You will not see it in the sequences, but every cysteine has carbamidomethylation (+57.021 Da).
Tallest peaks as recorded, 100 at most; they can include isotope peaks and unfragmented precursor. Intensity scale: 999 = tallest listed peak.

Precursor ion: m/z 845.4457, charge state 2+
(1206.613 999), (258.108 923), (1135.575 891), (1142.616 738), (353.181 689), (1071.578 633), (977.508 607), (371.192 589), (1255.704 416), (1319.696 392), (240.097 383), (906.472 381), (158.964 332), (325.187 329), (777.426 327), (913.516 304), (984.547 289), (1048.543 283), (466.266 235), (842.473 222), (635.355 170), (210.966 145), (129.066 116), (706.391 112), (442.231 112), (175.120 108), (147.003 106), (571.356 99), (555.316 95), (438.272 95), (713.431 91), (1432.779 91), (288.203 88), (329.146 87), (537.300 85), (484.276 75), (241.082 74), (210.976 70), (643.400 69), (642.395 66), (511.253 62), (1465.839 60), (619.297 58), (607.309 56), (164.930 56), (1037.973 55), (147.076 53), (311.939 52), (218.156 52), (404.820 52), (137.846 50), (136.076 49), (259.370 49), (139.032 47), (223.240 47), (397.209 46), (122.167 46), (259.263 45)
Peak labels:
mz,ion
175.120,y1+
240.097,b2-H2O+
241.082,b2-NH3+
258.108,b2+
288.203,y2+
353.181,b3-H2O+
371.192,b3+
466.266,b4-H2O+
484.276,b4+
537.300,b5-H2O+
555.316,b5+
571.356,y5-CH4SO+
635.355,y5+
642.395,y6-CH4SO+
706.391,y6+
713.431,y7-CH4SO+
777.426,y7+
842.473,y8-CH4SO+
906.472,y8+
977.508,y9+
984.547,y10-CH4SO+
1048.543,y10+
1071.578,y11-CH4SO+
1135.575,y11+
1142.616,y12-CH4SO+
1206.613,y12+
1255.704,y13-CH4SO+
1319.696,y13+
1432.779,y14+
Suggested sequence: EQIIASAAEAASM[Oxidation]ILR
Assignment confidence: secure
Modifications: oxidation on M13
Formula: C71H124N20O25S
Error: +0.1 ppm
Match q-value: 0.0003
Residues whose order the peaks leave open: E1-Q2, S12-I14

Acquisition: Material from Candidatus Nitrosocaldus cavascurensis was analysed. Experimental condition: material: cell membrane fraction; medium: freshwater medium with 1 mM ammonium chloride and 1 mM pyruvate; setting: bioreactor batch culture at 68 °C, pH 7.0; extract: n-dodecyl-beta-D-maltoside solubilized membrane proteins, blue-native PAGE gel bands. Protein cleavage by trypsin. Mass spectrometer used: Q Exactive HF. Where isotope peaks gave a fragment's charge, it was converted to its singly charged m/z.